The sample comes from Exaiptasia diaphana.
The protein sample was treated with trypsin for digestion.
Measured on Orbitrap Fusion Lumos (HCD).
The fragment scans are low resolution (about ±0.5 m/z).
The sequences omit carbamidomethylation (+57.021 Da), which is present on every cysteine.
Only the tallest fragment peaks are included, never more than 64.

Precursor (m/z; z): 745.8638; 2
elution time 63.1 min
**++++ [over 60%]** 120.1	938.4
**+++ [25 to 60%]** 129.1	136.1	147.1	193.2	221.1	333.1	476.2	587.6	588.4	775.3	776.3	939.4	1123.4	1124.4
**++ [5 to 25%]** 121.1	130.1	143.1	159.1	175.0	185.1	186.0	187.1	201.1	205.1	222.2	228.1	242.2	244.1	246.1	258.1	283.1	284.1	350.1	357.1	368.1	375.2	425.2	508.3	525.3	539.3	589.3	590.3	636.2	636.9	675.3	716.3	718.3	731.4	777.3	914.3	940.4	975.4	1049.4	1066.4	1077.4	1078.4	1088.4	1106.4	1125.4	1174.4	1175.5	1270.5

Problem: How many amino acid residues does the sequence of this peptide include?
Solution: 13 amino acid residues.

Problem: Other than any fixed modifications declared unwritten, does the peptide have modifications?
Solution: Negative.

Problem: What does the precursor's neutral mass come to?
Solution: 1489.713 Da, which is the difference m/z − 1.00728 multiplied by 2.

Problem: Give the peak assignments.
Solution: 120.1 F immonium, 129.1 y_1-H2O, 136.1 Y immonium, 147.1 y_1, 193.2 a_2, 221.1 b_2, 228.1 y_2-H2O, 246.1 y_2, 350.1 b_3-H2O, 357.1 y_3-H2O, 368.1 b_3, 375.2 y_3, 425.2 b_4, 476.2 y_4, 589.3 y_5, 590.3 y_5 13C, 716.3 b_6, 718.3 y_6, 775.3 y_7, 776.3 y_7 13C, 938.4 y_8, 939.4 y_8 13C, 1049.4 y_9-NH3, 1066.4 y_9, 1088.4 a_10, 1123.4 y_10, 1124.4 y_10 13C, 1270.5 y_11

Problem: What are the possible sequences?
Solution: GYFGQYGEITEVK
Probability correct: 0.99

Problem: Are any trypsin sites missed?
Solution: There are none.

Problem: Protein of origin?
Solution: RRM domain-containing protein (A0A913YY17), residues 43 to 55.